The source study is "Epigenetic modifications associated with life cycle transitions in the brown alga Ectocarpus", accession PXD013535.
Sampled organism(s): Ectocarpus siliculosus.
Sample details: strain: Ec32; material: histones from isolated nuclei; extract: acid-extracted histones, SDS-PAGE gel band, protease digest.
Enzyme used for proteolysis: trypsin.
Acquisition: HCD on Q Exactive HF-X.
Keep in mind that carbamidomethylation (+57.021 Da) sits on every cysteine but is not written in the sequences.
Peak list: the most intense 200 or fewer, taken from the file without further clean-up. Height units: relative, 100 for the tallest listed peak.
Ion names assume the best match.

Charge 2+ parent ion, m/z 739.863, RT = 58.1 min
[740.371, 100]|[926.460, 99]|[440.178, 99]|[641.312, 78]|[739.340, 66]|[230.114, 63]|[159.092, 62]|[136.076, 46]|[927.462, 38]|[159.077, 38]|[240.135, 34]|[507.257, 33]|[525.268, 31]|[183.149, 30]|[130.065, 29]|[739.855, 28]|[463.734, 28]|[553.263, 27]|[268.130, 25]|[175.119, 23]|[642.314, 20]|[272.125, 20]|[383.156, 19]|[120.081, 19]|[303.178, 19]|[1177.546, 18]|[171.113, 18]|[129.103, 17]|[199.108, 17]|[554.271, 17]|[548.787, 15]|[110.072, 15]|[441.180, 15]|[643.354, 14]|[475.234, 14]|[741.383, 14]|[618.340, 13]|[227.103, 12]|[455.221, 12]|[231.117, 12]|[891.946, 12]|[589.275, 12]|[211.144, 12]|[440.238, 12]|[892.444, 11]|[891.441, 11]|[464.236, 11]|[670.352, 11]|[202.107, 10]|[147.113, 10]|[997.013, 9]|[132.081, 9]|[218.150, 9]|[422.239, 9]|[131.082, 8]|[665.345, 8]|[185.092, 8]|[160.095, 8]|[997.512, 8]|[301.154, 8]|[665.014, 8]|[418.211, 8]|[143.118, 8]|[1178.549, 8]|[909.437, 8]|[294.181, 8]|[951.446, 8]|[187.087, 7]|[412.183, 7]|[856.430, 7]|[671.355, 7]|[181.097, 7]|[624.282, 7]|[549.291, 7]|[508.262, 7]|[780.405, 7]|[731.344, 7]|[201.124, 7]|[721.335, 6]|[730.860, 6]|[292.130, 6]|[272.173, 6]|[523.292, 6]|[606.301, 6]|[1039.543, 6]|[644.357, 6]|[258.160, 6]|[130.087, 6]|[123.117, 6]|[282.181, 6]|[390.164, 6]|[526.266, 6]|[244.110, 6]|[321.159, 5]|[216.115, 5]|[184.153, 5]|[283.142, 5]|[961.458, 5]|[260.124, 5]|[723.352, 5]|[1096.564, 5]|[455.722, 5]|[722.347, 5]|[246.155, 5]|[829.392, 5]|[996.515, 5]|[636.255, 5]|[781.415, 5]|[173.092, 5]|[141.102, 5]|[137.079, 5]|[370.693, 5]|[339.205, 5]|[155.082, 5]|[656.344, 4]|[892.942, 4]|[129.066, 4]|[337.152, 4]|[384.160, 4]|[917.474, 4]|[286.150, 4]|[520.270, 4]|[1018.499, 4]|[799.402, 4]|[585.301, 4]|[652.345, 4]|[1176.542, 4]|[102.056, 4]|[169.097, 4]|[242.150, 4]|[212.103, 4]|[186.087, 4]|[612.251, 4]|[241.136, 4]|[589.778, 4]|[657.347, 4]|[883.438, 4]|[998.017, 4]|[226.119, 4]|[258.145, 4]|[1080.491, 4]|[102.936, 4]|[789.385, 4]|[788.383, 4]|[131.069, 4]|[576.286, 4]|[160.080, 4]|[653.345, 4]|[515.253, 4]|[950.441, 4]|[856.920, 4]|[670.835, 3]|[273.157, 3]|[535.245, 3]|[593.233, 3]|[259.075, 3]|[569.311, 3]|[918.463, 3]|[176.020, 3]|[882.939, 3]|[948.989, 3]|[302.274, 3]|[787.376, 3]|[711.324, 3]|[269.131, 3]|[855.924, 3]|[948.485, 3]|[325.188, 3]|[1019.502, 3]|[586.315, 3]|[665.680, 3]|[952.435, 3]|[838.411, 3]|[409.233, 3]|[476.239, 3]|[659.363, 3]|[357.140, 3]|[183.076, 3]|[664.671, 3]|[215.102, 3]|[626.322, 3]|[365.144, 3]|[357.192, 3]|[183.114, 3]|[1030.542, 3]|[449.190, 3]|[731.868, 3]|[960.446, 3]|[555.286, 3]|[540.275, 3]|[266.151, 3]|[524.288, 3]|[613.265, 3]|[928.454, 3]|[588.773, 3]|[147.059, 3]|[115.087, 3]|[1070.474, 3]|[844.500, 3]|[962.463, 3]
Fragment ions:
926.46 → y8
440.18 → b5
641.31 → y6
159.09 → imm. W
927.46 → y8 isotope
240.14 → a3
525.27 → a6
463.73 → y8++
553.26 → b6
268.13 → b3
175.12 → y1
642.31 → y6 isotope
272.13 → int(GVD)
383.16 → b4
303.18 → y3
171.11 → int(GI)
554.27 → b6 isotope
548.79 → y10++
110.07 → imm. H
441.18 → b5 isotope
455.22 → y8-NH3++
440.24 → y4
464.24 → y8++ isotope
160.10 → imm. W isotope
301.15 → int(VSN)
143.12 → int(GI-CO)
909.44 → y8-NH3
412.18 → a5
624.28 → y6-NH3
549.29 → y10++ isotope
731.34 → precursor-NH3++
721.34 → b7-H2O
730.86 → precursor-H2O++
606.30 → y11++
1039.54 → y9
283.14 → int(VSN-H2O)
723.35 → y7-NH3
1096.56 → y10
455.72 → y8-NH3++ isotope
246.16 → y2
370.69 → y7++
129.07 → int(GA)
384.16 → b4 isotope
286.15 → y3-NH3
1176.54 → b11
241.14 → a3 isotope
269.13 → b3 isotope
838.41 → b8
215.10 → int(VD)
365.14 → b4-H2O
357.19 → int(GIW)
540.28 → y10-NH3++
588.77 → b11++
Sequence: (-17.03)-QGVDGIWVSNHGAR
Reliability: 0.99
Modifications: cyclisation to pyroglutamate on the N-terminus | Chemical formula: C64H95N21O20 | Source protein: Glycolate Oxidase (GOX, D8LDI6) | Residues: 274-287 | Taxon: Ectocarpus siliculosus | Observed mass: 1477.711 Da | Residues whose order the peaks leave open: Q1-V3, S9-N10